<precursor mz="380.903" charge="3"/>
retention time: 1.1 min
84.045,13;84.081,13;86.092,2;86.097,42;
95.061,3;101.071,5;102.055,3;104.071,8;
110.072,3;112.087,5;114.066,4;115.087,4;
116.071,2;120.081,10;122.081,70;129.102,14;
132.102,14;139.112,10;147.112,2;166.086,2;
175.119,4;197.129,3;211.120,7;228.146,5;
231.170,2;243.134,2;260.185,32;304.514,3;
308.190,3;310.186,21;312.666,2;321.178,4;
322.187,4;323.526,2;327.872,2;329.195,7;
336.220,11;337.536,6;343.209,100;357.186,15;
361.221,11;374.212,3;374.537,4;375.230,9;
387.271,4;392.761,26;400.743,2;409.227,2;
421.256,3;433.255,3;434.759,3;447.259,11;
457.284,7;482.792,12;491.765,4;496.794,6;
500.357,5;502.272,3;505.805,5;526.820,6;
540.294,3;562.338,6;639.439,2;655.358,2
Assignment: AREQRLRVL
Confidence in the match: 99%
Alternative assignments: none close
Modified residues: none | Calculated mass: 1139.6887 Da | Share of listed intensity explained: 33% | Source protein: Elongin-A (ELOA, Q14241) | Neutral mass: 1139.687 Da | Order taken from the database: A1-R2, Q4-R5
Ions assigned: 84.045 -> imm E-H2O; 86.097 -> imm L/I; 101.071 -> imm Q; 102.055 -> imm E; 112.087 -> imm R-NH3; 132.102 -> y_1; 211.120 -> b_2-NH3; 228.146 -> b_2; 231.170 -> y_2; 312.666 -> b_5-NH3++; 321.178 -> b_5++; 329.195 -> a_3; 357.186 -> b_3; 375.230 -> prec-NH3+++; 387.271 -> y_3; 392.761 -> y_6++; 447.259 -> b_7-NH3++; 457.284 -> y_7++; 496.794 -> b_8-NH3++; 500.357 -> y_4; 526.820 -> y_8-NH3++; 639.439 -> y_5-NH3

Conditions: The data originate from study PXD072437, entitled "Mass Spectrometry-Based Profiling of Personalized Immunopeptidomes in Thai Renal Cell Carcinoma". Biological source: Homo sapiens. Sample conditions: material: kidney tumour tissue; clinical group: renal cell carcinoma; extract: HLA class I immunopeptides (W6/32 immunoprecipitation); fraction: 1. Prep note: protease digestion skipped. MS instrument: Q Exactive HF.